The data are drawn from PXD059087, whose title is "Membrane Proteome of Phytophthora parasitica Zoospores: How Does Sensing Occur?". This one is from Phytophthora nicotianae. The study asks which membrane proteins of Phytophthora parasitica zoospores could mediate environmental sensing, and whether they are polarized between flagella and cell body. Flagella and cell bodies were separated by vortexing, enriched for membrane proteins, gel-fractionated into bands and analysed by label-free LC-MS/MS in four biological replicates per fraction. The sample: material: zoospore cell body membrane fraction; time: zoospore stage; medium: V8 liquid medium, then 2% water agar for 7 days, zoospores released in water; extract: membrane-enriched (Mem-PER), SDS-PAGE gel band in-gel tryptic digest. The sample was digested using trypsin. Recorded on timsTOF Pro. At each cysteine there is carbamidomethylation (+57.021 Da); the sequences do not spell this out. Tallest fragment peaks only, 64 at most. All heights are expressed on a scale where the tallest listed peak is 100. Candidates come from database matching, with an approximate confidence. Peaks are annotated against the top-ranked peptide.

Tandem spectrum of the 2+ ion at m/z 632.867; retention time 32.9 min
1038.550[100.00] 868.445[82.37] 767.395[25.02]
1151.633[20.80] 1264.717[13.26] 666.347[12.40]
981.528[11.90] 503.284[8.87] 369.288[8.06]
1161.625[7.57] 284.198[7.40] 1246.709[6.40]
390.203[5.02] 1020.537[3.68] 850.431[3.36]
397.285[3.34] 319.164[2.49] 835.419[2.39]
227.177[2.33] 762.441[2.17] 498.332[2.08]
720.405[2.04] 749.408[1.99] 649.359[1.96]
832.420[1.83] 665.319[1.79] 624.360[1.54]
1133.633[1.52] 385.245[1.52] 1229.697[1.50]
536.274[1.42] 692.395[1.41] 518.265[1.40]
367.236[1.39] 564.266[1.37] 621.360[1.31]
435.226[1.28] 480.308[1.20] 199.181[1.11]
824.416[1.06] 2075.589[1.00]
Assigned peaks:
- y3 +DGK, 319.164
- y4 +A, 390.203
- y5 +L, 503.284
- y6 +Y, 666.347
- y7 +T, 767.395
- y8 +T, 868.445
- y9 +I, 981.528
- y10 +G, 1038.550
- y11 +L, 1151.633
- b2 +LL, 227.177
- b3 +G, 284.198
- b4 +I, 397.285
- b5 +T, 498.332
- b7 +TY, 762.441
- y8-H2O, 850.431
- y10-H2O, 1020.537
- y11-H2O, 1133.633
- a2, 199.181
- a4, 369.288
- prec, 1264.717
- internal-LGIT, 385.245
Likeliest peptide: LLGITTYLADGK 99%
Mods: none
Elemental formula: C58H97N13O18
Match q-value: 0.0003
Order taken from the database: D10-K12